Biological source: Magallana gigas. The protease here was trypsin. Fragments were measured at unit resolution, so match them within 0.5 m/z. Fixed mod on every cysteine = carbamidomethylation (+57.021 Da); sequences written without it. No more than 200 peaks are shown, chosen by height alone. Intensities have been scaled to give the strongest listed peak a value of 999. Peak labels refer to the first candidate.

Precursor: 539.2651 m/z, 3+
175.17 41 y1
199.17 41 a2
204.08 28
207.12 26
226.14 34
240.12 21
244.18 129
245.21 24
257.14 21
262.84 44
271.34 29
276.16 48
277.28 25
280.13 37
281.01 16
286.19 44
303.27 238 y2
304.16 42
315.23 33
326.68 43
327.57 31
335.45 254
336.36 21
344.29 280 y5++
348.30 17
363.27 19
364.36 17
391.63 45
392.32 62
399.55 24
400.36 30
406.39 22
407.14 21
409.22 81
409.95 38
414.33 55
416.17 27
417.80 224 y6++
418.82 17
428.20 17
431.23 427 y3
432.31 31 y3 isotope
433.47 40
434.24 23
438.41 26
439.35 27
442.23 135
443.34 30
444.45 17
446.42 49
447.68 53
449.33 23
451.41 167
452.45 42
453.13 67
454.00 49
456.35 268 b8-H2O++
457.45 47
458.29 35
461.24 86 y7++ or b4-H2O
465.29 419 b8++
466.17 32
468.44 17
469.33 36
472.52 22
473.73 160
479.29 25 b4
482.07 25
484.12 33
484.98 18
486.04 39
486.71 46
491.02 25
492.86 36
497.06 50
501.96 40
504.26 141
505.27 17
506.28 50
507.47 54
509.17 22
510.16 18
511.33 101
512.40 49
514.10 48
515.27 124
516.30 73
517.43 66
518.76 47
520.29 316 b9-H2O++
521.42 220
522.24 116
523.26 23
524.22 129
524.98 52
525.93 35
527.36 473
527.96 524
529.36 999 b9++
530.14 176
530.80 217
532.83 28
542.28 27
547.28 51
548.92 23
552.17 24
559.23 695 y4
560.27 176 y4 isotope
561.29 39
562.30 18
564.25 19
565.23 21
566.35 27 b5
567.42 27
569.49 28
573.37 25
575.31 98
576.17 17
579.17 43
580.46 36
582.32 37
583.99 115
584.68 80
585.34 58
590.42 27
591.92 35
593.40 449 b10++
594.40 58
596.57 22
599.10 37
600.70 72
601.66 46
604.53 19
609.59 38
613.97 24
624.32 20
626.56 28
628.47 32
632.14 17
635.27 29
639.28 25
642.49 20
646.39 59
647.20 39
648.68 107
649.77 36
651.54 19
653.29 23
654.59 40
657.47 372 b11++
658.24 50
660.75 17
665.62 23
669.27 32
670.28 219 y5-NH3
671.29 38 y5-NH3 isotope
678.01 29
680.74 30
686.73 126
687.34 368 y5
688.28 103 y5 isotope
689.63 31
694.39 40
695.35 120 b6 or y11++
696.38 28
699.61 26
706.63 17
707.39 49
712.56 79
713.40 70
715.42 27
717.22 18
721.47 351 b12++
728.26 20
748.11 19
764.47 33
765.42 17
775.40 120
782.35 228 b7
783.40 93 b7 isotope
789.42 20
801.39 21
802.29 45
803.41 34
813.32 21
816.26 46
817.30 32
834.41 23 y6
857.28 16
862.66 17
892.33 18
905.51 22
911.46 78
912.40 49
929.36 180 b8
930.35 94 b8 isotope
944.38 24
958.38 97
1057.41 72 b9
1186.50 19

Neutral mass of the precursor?
1614.773 Da. Working: subtract the proton mass 1.00728 from the m/z, then multiply by 3.

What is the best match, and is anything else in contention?
LIHDSESFQQQQR
Estimated confidence: 99%
Alternatives: nothing close

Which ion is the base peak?
Assignment for m/z 529.36: b9++, i.e. the first 9 residues (LIHDSESFQ), charge 2+.

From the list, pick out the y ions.
y1, y2, y3, y4, y5 and y6.

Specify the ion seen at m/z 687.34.
m/z 687.34 is y5: the last 5 residues (QQQQR), charge 1+.

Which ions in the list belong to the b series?
b4, b5, b7, b8, b9, b10, b11 and b12.